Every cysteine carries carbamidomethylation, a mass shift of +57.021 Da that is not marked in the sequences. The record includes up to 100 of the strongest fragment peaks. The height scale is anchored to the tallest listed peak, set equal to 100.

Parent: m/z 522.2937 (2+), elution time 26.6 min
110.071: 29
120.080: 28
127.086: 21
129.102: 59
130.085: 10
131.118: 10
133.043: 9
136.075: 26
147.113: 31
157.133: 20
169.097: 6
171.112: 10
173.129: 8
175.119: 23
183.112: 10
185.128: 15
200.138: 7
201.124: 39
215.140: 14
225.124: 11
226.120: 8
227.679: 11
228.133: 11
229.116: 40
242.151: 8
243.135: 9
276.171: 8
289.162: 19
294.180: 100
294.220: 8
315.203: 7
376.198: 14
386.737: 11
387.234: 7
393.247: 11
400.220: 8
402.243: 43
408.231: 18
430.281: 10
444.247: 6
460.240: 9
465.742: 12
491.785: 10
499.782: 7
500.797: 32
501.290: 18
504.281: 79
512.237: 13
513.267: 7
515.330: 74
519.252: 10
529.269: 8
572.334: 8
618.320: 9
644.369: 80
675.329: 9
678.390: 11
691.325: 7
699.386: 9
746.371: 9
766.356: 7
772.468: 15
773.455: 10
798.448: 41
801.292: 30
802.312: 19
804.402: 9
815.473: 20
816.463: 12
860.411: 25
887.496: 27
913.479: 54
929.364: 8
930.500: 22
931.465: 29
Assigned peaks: y1 = 175.119, a2 = 201.124, b2 = 229.116, y2 = 289.162, b3 = 400.220, y3 = 402.243, b4-NH3 = 512.237, y4 = 515.330, y5 = 644.369, y6-NH3 = 798.448, y6 = 815.473, y7-NH3 = 913.479, y7 = 930.500
Sequence: IDK(+43.01)ELINR
Estimated confidence: 60%
Not ruled out: (+43.01)-IDKELINR, probability 30%
Localization is not certain.
Species: Homo sapiens

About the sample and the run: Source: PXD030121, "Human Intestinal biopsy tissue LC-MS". Source species: Homo sapiens. Sample conditions: material: colon biopsy tissue; clinical group: severe ulcerative colitis; treatment: none (no infliximab history). The protein sample was treated with trypsin for digestion. Spectra from Orbitrap Exploris 480, fragmentation method HCD.